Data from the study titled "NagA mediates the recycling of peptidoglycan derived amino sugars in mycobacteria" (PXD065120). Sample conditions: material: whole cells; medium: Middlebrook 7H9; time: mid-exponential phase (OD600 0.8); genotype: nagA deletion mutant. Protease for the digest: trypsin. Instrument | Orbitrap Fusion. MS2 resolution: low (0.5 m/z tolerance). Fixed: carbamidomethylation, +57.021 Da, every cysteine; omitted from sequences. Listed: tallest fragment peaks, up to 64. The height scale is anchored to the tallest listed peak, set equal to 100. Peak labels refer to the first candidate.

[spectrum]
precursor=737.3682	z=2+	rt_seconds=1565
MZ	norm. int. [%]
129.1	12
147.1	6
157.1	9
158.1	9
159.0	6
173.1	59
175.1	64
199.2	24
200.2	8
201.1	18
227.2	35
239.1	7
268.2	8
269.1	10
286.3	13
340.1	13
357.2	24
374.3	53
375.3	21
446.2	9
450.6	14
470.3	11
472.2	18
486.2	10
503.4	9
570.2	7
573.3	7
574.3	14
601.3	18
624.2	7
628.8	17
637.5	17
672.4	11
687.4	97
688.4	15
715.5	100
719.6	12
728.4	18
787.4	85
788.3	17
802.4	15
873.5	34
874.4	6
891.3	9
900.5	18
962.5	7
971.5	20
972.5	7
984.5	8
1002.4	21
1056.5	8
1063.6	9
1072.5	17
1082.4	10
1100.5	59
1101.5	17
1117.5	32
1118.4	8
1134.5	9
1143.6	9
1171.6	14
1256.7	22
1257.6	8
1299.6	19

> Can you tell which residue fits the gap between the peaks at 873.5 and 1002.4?
Observed difference: 128.9. Matching residue: glutamate (E). Residue mass: 129.0.

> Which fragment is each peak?
m/z 175.1: y1
m/z 374.3: y3
m/z 503.4: y4
m/z 574.3: y5
m/z 687.4: y6
m/z 802.4: y7
m/z 873.5: y8
m/z 1002.4: y9
m/z 1117.5: y10
m/z 637.5: y11++
m/z 201.1: b2
m/z 357.2: b3
m/z 472.2: b4
m/z 601.3: b5
m/z 672.4: b6
m/z 787.4: b7
m/z 900.5: b8
m/z 971.5: b9
m/z 1100.5: b10
m/z 1171.6: b11
m/z 1299.6: b12
m/z 157.1: y1-H2O
m/z 984.5: y9-H2O
m/z 340.1: b3-NH3
m/z 173.1: a2
m/z 573.3: a5
m/z 1072.5: a10
m/z 1143.6: a11
m/z 486.2: y4-NH3 or b9++
m/z 728.4: precursor-H2O++
m/z 688.4: y6 isotope
m/z 788.3: b7 isotope
m/z 874.4: y8 isotope
m/z 972.5: b9 isotope
m/z 1101.5: b10 isotope
m/z 1118.4: y10 isotope

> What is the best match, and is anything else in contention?
TVRDEADLAEAQR, 0.99

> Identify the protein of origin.
Pyridoxamine 5'-phosphate oxidase-related, FMN-binding protein (MSMEI_5105, I7GF07), residues 97 to 109.

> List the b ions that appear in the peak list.
b2, b3, b4, b5, b6, b7, b8, b9, b10, b11 and b12.

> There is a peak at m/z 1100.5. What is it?
Ion: b10. m/z: 1100.5. Corresponds to the first 10 residues (TVRDEADLAE), charge 1+.